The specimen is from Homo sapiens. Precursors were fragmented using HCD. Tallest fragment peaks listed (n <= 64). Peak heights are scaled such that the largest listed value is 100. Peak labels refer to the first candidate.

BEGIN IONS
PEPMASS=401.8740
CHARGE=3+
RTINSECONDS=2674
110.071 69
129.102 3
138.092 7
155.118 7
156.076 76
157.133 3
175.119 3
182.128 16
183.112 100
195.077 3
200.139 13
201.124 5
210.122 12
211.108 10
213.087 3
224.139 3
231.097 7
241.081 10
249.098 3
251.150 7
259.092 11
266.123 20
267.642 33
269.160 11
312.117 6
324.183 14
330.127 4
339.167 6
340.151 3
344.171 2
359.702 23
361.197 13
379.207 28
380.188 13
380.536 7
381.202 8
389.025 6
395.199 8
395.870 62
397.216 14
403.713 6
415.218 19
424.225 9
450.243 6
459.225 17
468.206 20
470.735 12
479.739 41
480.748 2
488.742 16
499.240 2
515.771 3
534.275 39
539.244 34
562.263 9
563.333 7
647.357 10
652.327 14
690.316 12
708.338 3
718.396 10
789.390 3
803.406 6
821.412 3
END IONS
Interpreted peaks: 110.071 -> immonium H | 156.076 -> y(1) | 200.139 -> a(2) | 210.122 -> b(2)-H2O | 211.108 -> b(2)-NH3 | 231.097 -> internal EE-CO | 241.081 -> internal EE-H2O | 251.150 -> y(2)-H2O | 259.092 -> internal EE | 266.123 -> internal HQ | 267.642 -> y(4)++ | 269.160 -> y(2) | 312.117 -> internal EEA-H2O | 324.183 -> y(5)++ | 330.127 -> internal EEA | 339.167 -> b(3)-H2O | 340.151 -> b(3)-NH3 | 359.702 -> y(6)++ | 379.207 -> y(3)-H2O | 380.188 -> y(3)-NH3 | 395.199 -> b(7)-H2O++ | 395.870 -> precursor-H2O+++ | 397.216 -> y(3) | 415.218 -> y(7)-H2O++ | 424.225 -> y(7)++ | 450.243 -> internal ALHQ | 459.225 -> b(8)-H2O++ | 468.206 -> b(4)-H2O | 479.739 -> y(8)-H2O++ | 488.742 -> y(8)++ | 515.771 -> b(9)-H2O++ | 534.275 -> y(4) | 539.244 -> b(5)-H2O | 647.357 -> y(5) | 652.327 -> b(6)-H2O | 718.396 -> y(6) | 789.390 -> b(7)-H2O
Proposed peptide: QVEEALHQLH
P(correct): 99%
Formula: C52H82N16O17
Precursor mass error: -3.5 ppm
Cleavages seen: 8 of 9
From protein: 26S proteasome non-ATPase regulatory subunit 9 (PSMD9, O00233)
Protein positions: 92-101
Species: Homo sapiens
Order not shown by the fragments: Q1-V2